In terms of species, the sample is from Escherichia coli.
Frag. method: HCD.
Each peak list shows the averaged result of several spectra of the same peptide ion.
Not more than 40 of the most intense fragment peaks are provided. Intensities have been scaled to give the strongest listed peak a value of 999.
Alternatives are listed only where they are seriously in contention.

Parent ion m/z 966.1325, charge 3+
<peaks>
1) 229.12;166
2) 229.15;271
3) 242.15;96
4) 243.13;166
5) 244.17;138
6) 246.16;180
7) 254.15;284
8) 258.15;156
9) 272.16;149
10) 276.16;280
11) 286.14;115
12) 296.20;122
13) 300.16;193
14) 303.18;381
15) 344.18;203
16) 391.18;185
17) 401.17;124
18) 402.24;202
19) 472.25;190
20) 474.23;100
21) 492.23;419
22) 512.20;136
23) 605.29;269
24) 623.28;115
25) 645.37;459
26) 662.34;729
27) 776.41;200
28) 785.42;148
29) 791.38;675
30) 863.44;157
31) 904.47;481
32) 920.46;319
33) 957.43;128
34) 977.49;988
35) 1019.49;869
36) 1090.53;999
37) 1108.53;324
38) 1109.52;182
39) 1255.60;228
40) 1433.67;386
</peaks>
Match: GTLYGMPVVAAAFEFAFM[Oxidation]GGSMGSVVGAR (tentative, 50%); else GTLYGM[Oxidation]PVVAAAFEFAFMGGSMGSVVGAR (tentative, 40%)
Fragment annotation under the best match:
int(VAA) 242.15
a3 244.17
y2 246.16
b3-H2O 254.15
b3 272.16
int(PVV) 296.20
y3 303.18
y4 402.24
b5-H2O 474.23
b6 623.28
y7 645.37
y8 776.41
y9 863.44
y10 920.46
y11 977.49